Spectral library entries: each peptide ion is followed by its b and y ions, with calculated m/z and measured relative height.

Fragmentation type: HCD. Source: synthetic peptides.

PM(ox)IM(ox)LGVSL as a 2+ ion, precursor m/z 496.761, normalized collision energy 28
132.102/999 <y1>
219.134/802 <y2>
245.095/97 <b2>
358.180/123 <b3>
488.308/138 <y5>
505.215/275 <b4>
618.299/137 <b5>
675.320/338 <b6>
748.427/256 <y7>
774.389/347 <b7>

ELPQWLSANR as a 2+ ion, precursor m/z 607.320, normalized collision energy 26
175.119/6 <y1>
243.134/34 <b2>
289.162/6 <y2>
340.187/1 <b3>
360.199/17 <y3>
373.701/2 <y6^2+>
437.730/8 <y7^2+>
447.231/91 <y4>
468.245/6 <b4>
486.257/999 <y8^2+>
542.799/14 <y9^2+>
560.315/89 <y5>
654.325/9 <b5>
746.394/139 <y6>
767.409/9 <b6>
854.441/1 <b7>
874.453/30 <y7>
971.506/142 <y8>

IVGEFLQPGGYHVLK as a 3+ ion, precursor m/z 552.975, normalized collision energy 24
147.113/27 <y1>
213.160/310 <b2>
248.666/2 <y4^2+>
260.197/33 <y2>
270.181/23 <b3>
330.197/51 <y5^2+>
358.708/3 <y6^2+>
359.265/13 <y3>
387.219/2 <y7^2+>
399.224/38 <b4>
435.745/376 <y8^2+>
496.324/17 <y4>
499.775/24 <y9^2+>
546.292/170 <b5>
556.317/26 <y10^2+>
629.851/74 <y11^2+>
649.830/3 <b12^2+>
659.376/94 <b6>
659.388/94 <y5>
694.372/21 <y12^2+>
699.364/5 <b13^2+>
716.409/26 <y6>
722.883/656 <y13^2+>
772.417/147 <y14^2+>
773.430/91 <y7>
787.435/35 <b7>
870.483/999 <y8>
998.531/86 <b10>
998.542/86 <y9>
1111.626/23 <y10>
1258.694/4 <y11>
1298.653/13 <b12>

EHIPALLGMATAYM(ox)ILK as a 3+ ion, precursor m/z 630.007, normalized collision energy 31
147.113/173 <y1>
260.197/90 <y2>
267.109/286 <b2>
331.187/15 <b6^2+>
373.281/55 <y3>
380.193/620 <b3>
387.729/89 <b7^2+>
416.240/247 <b8^2+>
428.236/52 <y7^2+>
481.760/71 <b9^2+>
517.279/70 <b10^2+>
520.316/62 <y4>
548.283/259 <b5>
567.802/24 <b11^2+>
661.367/726 <b6>
683.380/487 <y5>
754.417/400 <y6>
758.370/16 <b14^2+>
774.451/175 <b7>
831.472/999 <b8>
855.464/717 <y7>
926.502/478 <y8>
962.513/159 <b9>
1033.550/88 <b10>
1057.542/94 <y9>
1114.563/221 <y10>

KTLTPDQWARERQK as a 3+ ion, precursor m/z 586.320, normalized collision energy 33
147.113/35 <y1>
216.140/6 <y3^2+>
230.150/58 <b2>
275.171/15 <y2>
343.234/21 <b3>
394.230/5 <y6^2+>
431.272/43 <y3>
444.282/17 <b4>
551.299/461 <y8^2+>
560.315/20 <y4>
608.813/24 <y9^2+>
656.361/23 <b6>
657.339/501 <y10^2+>
663.844/4 <b11^2+>
707.863/329 <y11^2+>
741.894/52 <b12^2+>
764.405/746 <y12^2+>
784.420/15 <b7>
805.924/160 <b13^2+>
814.929/999 <y13^2+>

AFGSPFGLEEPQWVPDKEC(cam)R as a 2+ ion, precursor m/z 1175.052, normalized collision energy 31
175.119/47 <y1>
219.113/71 <b2>
276.134/50 <b3>
335.150/111 <y2>
363.166/42 <b4>
460.219/16 <b5>
464.192/58 <y3>
592.287/323 <y4>
607.287/22 <b6>
657.817/37 <y10^2+>
664.309/29 <b7>
707.314/31 <y5>
777.393/45 <b8>
786.859/11 <y12^2+>
804.367/999 <y6>
843.401/16 <y13^2+>
871.912/25 <y14^2+>
903.435/233 <y7>
906.436/43 <b9>
945.446/16 <y15^2+>
993.973/211 <y16^2+>
1035.478/89 <b10>
1037.489/49 <y17^2+>
1065.999/39 <y18^2+>
1089.515/126 <y8>
1217.573/32 <y9>
1260.589/18 <b12>
1314.626/542 <y10>
1443.669/135 <y11>
1446.669/16 <b13>
1545.737/39 <b14>
1572.711/132 <y12>
1685.795/35 <y13>
1742.817/55 <y14>
1889.885/13 <y15>
1986.938/33 <y16>

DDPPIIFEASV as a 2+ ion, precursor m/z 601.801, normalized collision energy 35
118.086/687 <y1>
205.118/999 <y2>
231.061/257 <b2>
276.155/158 <y3>
328.114/171 <b3>
405.198/42 <y4>
425.167/333 <b4>
538.251/155 <b5>
552.266/46 <y5>
651.335/362 <b6>
798.403/152 <b7>
875.487/71 <y8>
927.446/134 <b8>
972.540/116 <y9>
998.483/106 <b9>

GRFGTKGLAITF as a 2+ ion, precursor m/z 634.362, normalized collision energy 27
166.086/99 <y1>
214.130/72 <b2>
267.134/574 <y2>
361.198/14 <b3>
380.218/43 <y3>
409.238/100 <b8^2+>
418.220/26 <b4>
444.756/482 <b9^2+>
451.255/33 <y4>
501.298/999 <b10^2+>
519.267/106 <b5>
551.822/606 <b11^2+>
647.362/247 <b6>
704.384/64 <b7>
749.456/18 <y7>
817.468/249 <b8>
888.505/392 <b9>
1001.589/465 <b10>
1054.593/29 <y10>
1102.637/29 <b11>

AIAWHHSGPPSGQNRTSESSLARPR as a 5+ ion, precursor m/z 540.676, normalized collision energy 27
185.128/850 <b2>
256.166/160 <b3>
393.733/93 <y7^2+>
402.201/51 <b7^2+>
430.712/129 <b8^2+>
479.238/128 <b9^2+>
520.273/87 <y14^3+>
549.284/71 <y15^3+>
581.635/848 <y16^3+>
613.986/518 <y17^3+>
632.993/587 <y18^3+>
662.003/999 <y19^3+>
707.690/873 <y20^3+>
716.363/58 <b6>
753.376/61 <y21^3+>
860.416/85 <b8>

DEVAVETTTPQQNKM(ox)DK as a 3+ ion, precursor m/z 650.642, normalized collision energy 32
147.113/145 <y1>
245.077/999 <b2>
344.145/411 <b3>
409.175/42 <y3>
415.182/226 <b4>
502.745/230 <y8^2+>
514.251/89 <b5>
537.270/25 <y4>
553.269/89 <y9^2+>
603.793/28 <y10^2+>
643.293/30 <b6>
651.313/653 <y5>
654.317/219 <y11^2+>
718.838/387 <y12^2+>
768.372/350 <y13^2+>
803.891/468 <y14^2+>
845.389/33 <b8>
853.425/134 <y15^2+>
1004.483/430 <y8>
1105.531/84 <y9>

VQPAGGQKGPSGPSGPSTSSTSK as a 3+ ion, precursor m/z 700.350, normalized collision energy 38
147.113/411 <y1>
228.134/999 <b2>
234.145/809 <y2>
335.193/183 <y3>
397.698/107 <y8^2+>
422.225/275 <y4>
509.257/293 <y5>
610.304/124 <y6>
697.336/137 <y7>
731.363/350 <y16^2+>
794.389/545 <y8>
795.392/274 <y17^2+>
851.411/510 <y9>
852.413/662 <y19^2+>
887.932/425 <y20^2+>
936.458/725 <y21^2+>
938.443/241 <y10>
1035.495/395 <y11>
1092.517/372 <y12>
1179.549/151 <y13>
1276.602/455 <y14>
1333.623/772 <y15>